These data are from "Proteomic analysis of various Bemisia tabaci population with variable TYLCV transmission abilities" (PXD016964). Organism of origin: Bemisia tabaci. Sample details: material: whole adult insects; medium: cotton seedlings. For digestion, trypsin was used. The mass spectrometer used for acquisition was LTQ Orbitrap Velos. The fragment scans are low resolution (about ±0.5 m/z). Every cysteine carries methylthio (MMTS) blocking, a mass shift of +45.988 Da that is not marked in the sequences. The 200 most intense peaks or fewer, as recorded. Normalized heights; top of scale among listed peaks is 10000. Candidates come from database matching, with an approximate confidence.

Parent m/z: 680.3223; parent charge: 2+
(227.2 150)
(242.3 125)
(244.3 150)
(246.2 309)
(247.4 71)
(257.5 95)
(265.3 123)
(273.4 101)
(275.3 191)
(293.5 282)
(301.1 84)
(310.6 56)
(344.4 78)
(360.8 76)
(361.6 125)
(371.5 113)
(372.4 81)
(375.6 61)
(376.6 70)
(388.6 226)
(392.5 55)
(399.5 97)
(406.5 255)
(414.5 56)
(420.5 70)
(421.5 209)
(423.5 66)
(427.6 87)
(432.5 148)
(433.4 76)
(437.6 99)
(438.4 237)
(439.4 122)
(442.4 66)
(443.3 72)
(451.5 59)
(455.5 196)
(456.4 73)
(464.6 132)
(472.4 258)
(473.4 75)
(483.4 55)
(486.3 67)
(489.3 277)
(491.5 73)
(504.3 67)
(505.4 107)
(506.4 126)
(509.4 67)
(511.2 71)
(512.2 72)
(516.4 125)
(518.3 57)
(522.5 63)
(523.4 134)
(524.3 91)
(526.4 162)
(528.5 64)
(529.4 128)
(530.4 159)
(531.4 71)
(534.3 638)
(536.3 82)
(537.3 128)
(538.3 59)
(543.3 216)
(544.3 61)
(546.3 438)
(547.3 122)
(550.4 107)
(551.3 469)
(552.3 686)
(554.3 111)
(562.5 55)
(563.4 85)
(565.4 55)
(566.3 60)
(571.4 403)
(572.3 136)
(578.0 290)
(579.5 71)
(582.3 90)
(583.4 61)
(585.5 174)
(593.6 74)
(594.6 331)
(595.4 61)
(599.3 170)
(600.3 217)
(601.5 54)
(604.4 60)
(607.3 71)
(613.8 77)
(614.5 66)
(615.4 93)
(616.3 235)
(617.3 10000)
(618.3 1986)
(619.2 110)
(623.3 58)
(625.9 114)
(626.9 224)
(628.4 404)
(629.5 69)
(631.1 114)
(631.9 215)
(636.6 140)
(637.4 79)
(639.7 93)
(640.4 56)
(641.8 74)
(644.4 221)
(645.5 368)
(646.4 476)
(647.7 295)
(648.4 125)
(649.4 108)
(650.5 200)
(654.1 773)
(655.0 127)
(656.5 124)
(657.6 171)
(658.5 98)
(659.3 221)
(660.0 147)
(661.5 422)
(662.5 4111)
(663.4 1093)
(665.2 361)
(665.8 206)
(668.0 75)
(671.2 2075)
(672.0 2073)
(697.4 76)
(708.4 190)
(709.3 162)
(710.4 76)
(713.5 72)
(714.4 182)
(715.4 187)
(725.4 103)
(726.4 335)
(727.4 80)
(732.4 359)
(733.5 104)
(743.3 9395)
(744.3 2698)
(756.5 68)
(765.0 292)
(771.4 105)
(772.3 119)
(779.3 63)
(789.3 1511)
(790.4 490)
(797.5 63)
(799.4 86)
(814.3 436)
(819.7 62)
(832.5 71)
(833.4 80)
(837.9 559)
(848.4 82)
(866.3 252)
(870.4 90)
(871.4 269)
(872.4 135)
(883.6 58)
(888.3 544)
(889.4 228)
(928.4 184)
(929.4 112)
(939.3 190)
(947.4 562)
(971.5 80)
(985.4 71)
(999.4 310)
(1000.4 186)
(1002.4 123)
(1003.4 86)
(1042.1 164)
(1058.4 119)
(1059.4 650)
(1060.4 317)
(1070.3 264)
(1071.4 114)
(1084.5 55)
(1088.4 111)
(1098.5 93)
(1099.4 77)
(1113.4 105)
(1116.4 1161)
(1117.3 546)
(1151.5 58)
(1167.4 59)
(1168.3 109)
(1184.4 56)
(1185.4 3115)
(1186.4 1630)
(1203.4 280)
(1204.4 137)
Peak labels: 489.3 y5+, 543.3 a6+, 546.3 y6+, 547.3 y6+ isotope, 571.4 b6+, 572.3 b6+ isotope, 617.3 y7+, 618.3 y7+ isotope, 671.2 precursor-H2O++, 726.4 b8-NH3+, 727.4 b8-NH3+ isotope, 732.4 y8+, 733.5 y8+ isotope, 743.3 b8+, 744.3 b8+ isotope, 789.3 y9+, 790.4 y9+ isotope, 814.3 b9+, 888.3 y10+, 889.4 y10+ isotope, 999.4 b12+, 1000.4 b12+ isotope, 1059.4 y12+, 1060.4 y12+ isotope, 1070.3 b13+, 1071.4 b13+ isotope, 1116.4 y13+, 1117.3 y13+ isotope, 1185.4 b14+, 1186.4 b14+ isotope
Best match: SRGGNVGDAGGAADR
Probability correct: 0.99
Modifications: none | Elemental formula: C51H86N22O22 | Calculated mass: 1358.6287 Da | Share of listed intensity explained: 56% | Bond coverage: 11 of 14 | Precursor neutral mass: 1358.630 Da | Residues the ladder does not order: S1-R2, G4-N5, G11-A12